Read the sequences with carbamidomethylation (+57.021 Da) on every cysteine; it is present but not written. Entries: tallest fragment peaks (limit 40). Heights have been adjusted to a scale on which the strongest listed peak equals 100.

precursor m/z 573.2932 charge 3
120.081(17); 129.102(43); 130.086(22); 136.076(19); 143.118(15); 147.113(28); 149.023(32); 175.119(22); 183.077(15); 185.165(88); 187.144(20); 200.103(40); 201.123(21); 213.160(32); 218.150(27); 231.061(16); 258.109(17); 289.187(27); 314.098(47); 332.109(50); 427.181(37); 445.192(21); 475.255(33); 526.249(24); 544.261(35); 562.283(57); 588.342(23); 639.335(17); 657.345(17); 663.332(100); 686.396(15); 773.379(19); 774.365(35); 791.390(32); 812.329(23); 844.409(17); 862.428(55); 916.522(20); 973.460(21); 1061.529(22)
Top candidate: LVDDTIAQAQTSGEAAK
Confidence in the match: 99%
Elemental formula: C71H120N20O29
Calculated monoisotopic mass: 1716.8530 Da
Precursor error: +2.8 ppm
Share of listed intensity explained: 79%
Backbone bonds with an ion: 11 of 16
Observed mass: 1716.858 Da
Stretches of unproven order: L1-V2, D3-T5, A7-Q8, G13-E14
Annotation:
120.081(17) ?; 129.102(43) y1-H2O; 130.086(22) y1-NH3; 136.076(19) ?; 143.118(15) ?; 147.113(28) y1; 149.023(32) ?; 175.119(22) ?; 183.077(15) ?; 185.165(88) a2; 187.144(20) ?; 200.103(40) internal AQ; 201.123(21) y2-NH3; 213.160(32) b2; 218.150(27) y2; 231.061(16) internal DD; 258.109(17) internal GEA; 289.187(27) y3; 314.098(47) internal DDT-H2O; 332.109(50) internal DDT; 427.181(37) ?; 445.192(21) internal DDTI; 475.255(33) y5; 526.249(24) b5-H2O; 544.261(35) b5; 562.283(57) y6; 588.342(23) ?; 639.335(17) b6-H2O; 657.345(17) b6; 663.332(100) y7; 686.396(15) ?; 773.379(19) y8-H2O; 774.365(35) y8-NH3; 791.390(32) y8; 812.329(23) ?; 844.409(17) y9-H2O; 862.428(55) y9; 916.522(20) ?; 973.460(21) y10-NH3; 1061.529(22) y11

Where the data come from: The digesting enzyme was trypsin. Spectra were recorded on Q Exactive HF using HCD fragmentation.